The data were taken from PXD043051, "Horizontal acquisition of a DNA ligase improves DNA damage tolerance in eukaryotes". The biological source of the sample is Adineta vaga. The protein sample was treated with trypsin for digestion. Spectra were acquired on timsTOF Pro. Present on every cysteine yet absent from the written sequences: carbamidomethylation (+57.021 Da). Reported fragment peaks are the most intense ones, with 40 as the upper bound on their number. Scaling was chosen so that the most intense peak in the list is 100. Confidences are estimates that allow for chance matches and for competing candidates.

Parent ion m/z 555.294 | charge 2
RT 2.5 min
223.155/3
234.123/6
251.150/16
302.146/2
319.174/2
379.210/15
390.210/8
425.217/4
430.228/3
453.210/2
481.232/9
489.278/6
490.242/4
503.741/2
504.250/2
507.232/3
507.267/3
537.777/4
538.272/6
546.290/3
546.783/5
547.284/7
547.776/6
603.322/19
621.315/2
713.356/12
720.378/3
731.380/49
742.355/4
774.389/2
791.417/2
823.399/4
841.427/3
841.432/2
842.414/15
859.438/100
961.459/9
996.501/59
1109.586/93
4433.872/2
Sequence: LHQQNVASGR
Confidence in the match: very strong, 99%
PTMs: none; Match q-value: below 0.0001
Marked peaks:
m/z 223.155: a2
m/z 251.150: b2
m/z 302.146: y3-NH3
m/z 319.174: y3
m/z 379.210: b3
m/z 390.210: y4
m/z 430.228: y8^2
m/z 489.278: y5
m/z 490.242: b4-NH3
m/z 507.267: b4
m/z 546.290: p-H2O^2
m/z 546.783: p-NH3^2
m/z 603.322: y6
m/z 621.315: b5
m/z 720.378: b6
m/z 731.380: y7
m/z 774.389: b7-NH3
m/z 791.417: b7
m/z 841.427: y8-H2O
m/z 842.414: y8-NH3
m/z 859.438: y8
m/z 996.501: y9
m/z 1109.586: p